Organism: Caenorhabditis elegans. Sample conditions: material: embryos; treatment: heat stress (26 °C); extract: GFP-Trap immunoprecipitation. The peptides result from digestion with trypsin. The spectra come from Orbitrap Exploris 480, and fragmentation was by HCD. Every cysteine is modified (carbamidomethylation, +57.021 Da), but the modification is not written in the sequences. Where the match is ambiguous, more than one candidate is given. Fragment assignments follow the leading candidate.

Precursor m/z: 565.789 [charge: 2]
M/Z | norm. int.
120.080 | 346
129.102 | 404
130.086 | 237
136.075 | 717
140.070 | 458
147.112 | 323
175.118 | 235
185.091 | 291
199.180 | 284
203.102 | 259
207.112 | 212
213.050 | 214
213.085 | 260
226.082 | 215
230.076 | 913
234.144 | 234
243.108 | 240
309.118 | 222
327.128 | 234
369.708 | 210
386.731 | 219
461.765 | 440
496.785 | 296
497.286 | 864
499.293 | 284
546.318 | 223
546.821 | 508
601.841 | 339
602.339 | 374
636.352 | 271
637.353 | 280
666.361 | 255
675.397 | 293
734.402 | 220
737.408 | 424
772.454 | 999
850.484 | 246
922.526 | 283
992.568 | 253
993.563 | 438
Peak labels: y1-H2O (129.10), y1-NH3 (130.09), y1 (147.11), b2-NH3 (213.05), b2 (230.08), y2 (234.14), y8++ (386.73), y7 (675.40), y8 (772.45)
Top hit: DNEPSAALVSK [near certain, 99%]
Mods: none | Chemical formula: C47H79N13O19 | Monoisotopic mass: 1129.5615 Da | Explained intensity: 27% | Backbone bonds with an ion: 5 of 10 | Species: Caenorhabditis elegans | Order taken from the database: D1-N2, S5-V9